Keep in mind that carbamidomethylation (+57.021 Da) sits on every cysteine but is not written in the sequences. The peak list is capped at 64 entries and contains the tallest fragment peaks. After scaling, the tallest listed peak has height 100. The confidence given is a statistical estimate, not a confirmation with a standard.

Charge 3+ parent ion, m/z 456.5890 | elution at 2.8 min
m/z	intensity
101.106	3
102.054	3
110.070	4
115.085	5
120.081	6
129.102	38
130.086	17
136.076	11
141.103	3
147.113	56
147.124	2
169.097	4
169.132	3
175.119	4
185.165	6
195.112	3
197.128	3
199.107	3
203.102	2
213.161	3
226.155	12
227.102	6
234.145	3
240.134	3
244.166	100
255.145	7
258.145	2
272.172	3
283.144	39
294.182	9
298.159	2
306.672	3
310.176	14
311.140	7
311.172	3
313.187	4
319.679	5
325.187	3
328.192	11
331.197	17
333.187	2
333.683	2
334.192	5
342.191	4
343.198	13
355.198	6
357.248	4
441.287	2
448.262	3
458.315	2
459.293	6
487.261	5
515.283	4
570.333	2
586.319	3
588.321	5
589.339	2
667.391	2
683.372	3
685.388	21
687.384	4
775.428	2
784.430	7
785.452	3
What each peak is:
mz,ion
147.113,y1 +K
234.145,y2 +S
331.197,y3 +P
459.293,y4 +K
685.388,y6 +PE
343.198,y6 2+
129.102,b2 2+ +KK
515.283,b4 +EE
258.145,b4 2+
306.672,b5 2+ +P
683.372,b6 +A
342.191,b6 2+
130.086,y1-NH3
313.187,y3-H2O
441.287,y4-H2O
334.192,y6-H2O 2+
298.159,b5-NH3 2+
333.187,b6-H2O 2+
101.106,a1
355.198,int PEK
102.054,imm(E)
Possible identities: {"KKEEPAPEKPSK": "99%"}
Modifications: none
Elemental formula: C60H102N16O20
Calculated mass: 1366.7456 Da
Bonds covered: 8 of 11
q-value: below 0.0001
Protein match: TRAF3-interacting protein 1 (CHLRE_11g467739v5, A8JBY2)
Residues: 205-216
Measured neutral mass: 1366.745 Da

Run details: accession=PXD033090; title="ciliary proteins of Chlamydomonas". Sample origin: Chlamydomonas reinhardtii. Conditions of this sample: strain: 21gr (CC-1690, mt+); genotype: wild type; material: cilia. Digested with trypsin. Mass spectrometer: Q Exactive HF. Fragmentation method: HCD.